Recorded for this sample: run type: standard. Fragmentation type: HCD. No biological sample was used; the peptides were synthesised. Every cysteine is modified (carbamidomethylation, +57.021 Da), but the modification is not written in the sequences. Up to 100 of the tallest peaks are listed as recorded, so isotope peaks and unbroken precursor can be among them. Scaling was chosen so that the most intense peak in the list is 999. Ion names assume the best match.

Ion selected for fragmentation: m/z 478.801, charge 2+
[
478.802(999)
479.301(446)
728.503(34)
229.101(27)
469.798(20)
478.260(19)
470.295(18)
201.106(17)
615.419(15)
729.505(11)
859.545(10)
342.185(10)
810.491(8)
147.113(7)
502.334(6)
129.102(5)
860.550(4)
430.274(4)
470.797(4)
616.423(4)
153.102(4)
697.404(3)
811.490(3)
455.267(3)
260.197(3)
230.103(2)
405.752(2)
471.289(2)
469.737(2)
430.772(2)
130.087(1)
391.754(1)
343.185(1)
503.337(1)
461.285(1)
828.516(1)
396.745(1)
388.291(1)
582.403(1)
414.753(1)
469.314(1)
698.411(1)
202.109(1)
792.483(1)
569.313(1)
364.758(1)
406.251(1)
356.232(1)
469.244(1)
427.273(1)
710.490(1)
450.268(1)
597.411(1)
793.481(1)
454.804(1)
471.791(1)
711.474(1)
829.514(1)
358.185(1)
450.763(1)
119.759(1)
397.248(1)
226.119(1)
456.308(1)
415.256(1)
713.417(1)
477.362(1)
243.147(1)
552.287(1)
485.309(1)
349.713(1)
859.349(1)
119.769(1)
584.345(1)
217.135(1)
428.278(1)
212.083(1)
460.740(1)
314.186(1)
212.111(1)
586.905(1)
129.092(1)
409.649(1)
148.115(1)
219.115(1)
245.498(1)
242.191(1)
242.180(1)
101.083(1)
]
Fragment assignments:
| m/z | ion |
|---|---|
| 147.11 | y1 |
| 260.20 | y2 |
| 388.29 | y3 |
| 502.33 | y4 |
| 615.42 | y5 |
| 728.50 | y6 |
| 364.76 | y6++ |
| 859.55 | y7 |
| 430.27 | y7++ |
| 229.10 | b2 |
| 342.19 | b3 |
| 455.27 | b4 |
| 569.31 | b5 |
| 697.40 | b6 |
| 810.49 | b7 |
| 405.75 | b7++ |
| 129.10 | y1-H2O |
| 130.09 | y1-NH3 |
| 485.31 | y4-NH3 |
| 711.47 | y6-NH3 |
| 552.29 | b5-NH3 |
| 792.48 | b7-H2O |
| 396.75 | b7-H2O++ |
| 201.11 | a2 |
| 314.19 | a3 |
| 427.27 | a4 |
| 469.80 | parent-H2O++ |
| 478.80 | parent++ |
| 243.15 | internal NK |
| 356.23 | internal LNK |
| 469.31 | internal ILNK |
| 148.12 | y1 isotope |
| 202.11 | a2 isotope |
| 230.10 | b2 isotope |
| 343.19 | b3 isotope |
| 397.25 | b7-H2O++ isotope |
| 406.25 | b7++ isotope |
| 428.28 | a4 isotope |
| 430.77 | y7++ isotope |
| 479.30 | parent++ isotope |
| 503.34 | y4 isotope |
| 616.42 | y5 isotope |
| 698.41 | b6 isotope |
| 729.51 | y6 isotope |
| 793.48 | b7-H2O isotope |
| 811.49 | b7 isotope |
| 860.55 | y7 isotope |
Possible peptides:
1) PMILNKIK (99%)
Chemical formula: C44H81N11O10S
Measured neutral mass: 955.587 Da